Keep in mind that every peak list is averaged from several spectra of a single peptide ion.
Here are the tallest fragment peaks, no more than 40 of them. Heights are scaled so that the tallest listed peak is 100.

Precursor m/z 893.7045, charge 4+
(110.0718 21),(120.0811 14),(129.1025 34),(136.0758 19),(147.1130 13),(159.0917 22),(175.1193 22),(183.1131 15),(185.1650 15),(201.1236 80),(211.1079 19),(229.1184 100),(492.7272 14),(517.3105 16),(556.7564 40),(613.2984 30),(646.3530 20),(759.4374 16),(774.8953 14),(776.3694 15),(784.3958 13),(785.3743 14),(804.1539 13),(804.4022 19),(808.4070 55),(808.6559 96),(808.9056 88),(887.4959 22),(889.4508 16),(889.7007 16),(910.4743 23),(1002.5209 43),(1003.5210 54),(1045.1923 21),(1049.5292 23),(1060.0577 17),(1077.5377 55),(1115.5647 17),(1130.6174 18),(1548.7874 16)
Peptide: EVLPPQHNC[Carbamidomethyl]LHQLWSALSTTEKDQLEQITR
How sure: very likely
Modified residues: carbamidomethylation on C9
Elemental formula: C155H247N45O50S
Calculated mass: 3570.7889 Da
Bond coverage: 14 of 29
Protein match: Transcriptional repressor MprA (mprA, P0ACR9)
Protein positions: 127-156
Protein's organism: Escherichia coli
Order taken from the database: E1-V2, P5-Q12, S15-L17, S18-E21, Q27-T29
Matched peaks:
m/z 110.0718: Imm-H
m/z 159.0917: Imm-W
m/z 175.1193: y1
m/z 201.1236: a2
m/z 211.1079: b2-H2O
m/z 229.1184: b2
m/z 517.3105: y4
m/z 646.3530: y5
m/z 759.4374: y6
m/z 774.8953: y13++
m/z 784.3958: b7-NH3
m/z 808.4070: y27++++
m/z 808.6559: y27++++ M+1
m/z 808.9056: y27++++ M+2
m/z 887.4959: y7
m/z 889.4508: p-NH3++++
m/z 889.7007: p-NH3++++ M+1
m/z 910.4743: y16++
m/z 1002.5209: y8
m/z 1003.5210: y17++
m/z 1045.1923: y26+++
m/z 1060.0577: y18++
m/z 1077.5377: y27+++
m/z 1115.5647: y19-NH3++
m/z 1130.6174: y9
m/z 1548.7874: y13

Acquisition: Sample source (organism): Escherichia coli. MS2 fragmentation method: HCD.